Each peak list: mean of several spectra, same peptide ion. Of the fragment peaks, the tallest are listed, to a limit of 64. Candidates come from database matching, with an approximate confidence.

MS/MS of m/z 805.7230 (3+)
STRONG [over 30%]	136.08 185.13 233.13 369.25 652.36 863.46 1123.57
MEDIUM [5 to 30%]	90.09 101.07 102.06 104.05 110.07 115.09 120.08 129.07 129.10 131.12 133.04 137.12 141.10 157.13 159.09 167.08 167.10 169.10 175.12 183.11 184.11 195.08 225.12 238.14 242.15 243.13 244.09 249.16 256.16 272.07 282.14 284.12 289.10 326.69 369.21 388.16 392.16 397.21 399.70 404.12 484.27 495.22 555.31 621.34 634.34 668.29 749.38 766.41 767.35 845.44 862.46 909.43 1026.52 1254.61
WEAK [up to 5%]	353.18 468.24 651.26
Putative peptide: LQK[Carbamidomethyl]NEC[Carbamidomethyl]QVM[Carbamidomethyl]PYPNPADIAR[Carbamidomethyl], 35% / LQKNE[Carbamidomethyl]C[Carbamidomethyl]QVM[Carbamidomethyl]PYPNPADIAR[Carbamidomethyl], 10% / IAWNASDEQGLSYFSALRDSGK, 10% / LQKNEC[Carbamidomethyl]QVM[Carbamidomethyl]PYPNPAD[Carbamidomethyl]IAR[Carbamidomethyl], 10%
Peak identities (best match): 101.07 [imm. Q]; 102.06 [imm. E]; 104.05 [imm. M]; 133.04 [imm. C(cam)]; 136.08 [imm. Y]; 225.12 [b2-NH3]; 242.15 [b2]; 326.69 [b5-H2O++]; 652.36 [b5-H2O]

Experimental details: Material from Escherichia coli was analysed. These are HCD spectra.